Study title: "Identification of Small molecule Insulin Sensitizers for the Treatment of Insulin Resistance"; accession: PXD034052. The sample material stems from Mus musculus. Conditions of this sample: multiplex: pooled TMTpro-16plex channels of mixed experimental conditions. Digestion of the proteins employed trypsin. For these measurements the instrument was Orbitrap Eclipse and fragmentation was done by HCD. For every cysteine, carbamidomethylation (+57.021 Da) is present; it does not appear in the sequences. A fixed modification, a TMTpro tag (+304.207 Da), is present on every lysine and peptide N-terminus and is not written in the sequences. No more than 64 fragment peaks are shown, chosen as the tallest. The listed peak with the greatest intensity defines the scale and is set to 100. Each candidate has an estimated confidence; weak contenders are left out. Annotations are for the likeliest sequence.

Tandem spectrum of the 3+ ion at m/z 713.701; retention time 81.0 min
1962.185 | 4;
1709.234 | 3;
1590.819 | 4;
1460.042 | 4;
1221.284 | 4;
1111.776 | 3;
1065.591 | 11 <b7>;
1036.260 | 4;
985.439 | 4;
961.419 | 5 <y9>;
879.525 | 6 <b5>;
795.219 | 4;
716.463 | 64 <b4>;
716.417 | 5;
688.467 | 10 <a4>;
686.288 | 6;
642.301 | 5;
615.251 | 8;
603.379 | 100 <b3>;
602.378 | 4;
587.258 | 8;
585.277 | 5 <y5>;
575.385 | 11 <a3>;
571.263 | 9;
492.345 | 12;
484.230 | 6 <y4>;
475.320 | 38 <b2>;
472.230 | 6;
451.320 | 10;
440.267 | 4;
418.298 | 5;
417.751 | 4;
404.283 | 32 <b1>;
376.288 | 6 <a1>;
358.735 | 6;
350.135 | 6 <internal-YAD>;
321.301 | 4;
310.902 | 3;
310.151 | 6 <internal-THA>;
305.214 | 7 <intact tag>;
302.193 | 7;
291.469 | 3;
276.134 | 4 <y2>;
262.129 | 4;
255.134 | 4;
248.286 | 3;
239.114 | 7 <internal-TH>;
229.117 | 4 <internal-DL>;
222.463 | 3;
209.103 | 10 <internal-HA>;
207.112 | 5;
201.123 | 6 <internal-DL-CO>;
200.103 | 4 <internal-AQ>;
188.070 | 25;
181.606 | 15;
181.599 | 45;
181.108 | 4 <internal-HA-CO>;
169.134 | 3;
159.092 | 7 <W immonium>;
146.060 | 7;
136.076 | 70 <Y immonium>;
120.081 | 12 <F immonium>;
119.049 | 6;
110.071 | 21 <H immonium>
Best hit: VAQLYADLDGGFTHAAW
ID confidence: confident, 99%
PTMs: only the fixed ones
Elemental formula: C93[13C]7H144N22[15N]2O28
Explained intensity: 64%
Bonds covered: 10 of 16
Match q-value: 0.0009
Source protein: Lanosterol 14-alpha demethylase (Cyp51a1, Q8K0C4)
Observed mass: 2138.081 Da